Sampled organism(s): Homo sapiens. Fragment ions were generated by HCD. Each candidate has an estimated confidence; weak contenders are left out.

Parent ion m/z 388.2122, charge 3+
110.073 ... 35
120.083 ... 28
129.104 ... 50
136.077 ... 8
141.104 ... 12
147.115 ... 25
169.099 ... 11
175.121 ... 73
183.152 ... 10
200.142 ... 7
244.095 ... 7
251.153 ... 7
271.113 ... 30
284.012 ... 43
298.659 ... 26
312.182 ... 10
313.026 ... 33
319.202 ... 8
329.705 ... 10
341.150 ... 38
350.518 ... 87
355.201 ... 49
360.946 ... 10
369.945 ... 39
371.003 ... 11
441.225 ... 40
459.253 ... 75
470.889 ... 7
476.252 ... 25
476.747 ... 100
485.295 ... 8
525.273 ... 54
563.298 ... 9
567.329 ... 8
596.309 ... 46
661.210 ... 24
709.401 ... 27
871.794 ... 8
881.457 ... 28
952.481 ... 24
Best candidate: LPAGDLHFHR [confident, 99%]
Mods: none; Elemental formula: C53H79N17O13; Intensity explained: 69%; Bond coverage: 8 of 9; Source protein: Sterile alpha motif domain-containing protein 7 (SAMD7, Q7Z3H4); Location: 145-154; Protein's organism: Homo sapiens
Identified fragments: 476.747: y8^2; 350.518: y9^3; 459.253: y3; 175.121: y1; 525.273: y9^2; 355.201: y5^2; 596.309: y4; 441.225: y7^2; 341.150: int. PAGD; 110.073: imm H; 120.083: imm F; 881.457: y7; 709.401: y5; 298.659: y4^2; 952.481: y8; 141.104: int. PA-CO; 169.099: int. PA; 312.182: y2; 183.152: a2; 251.153: int. LH; 244.095: int. AGD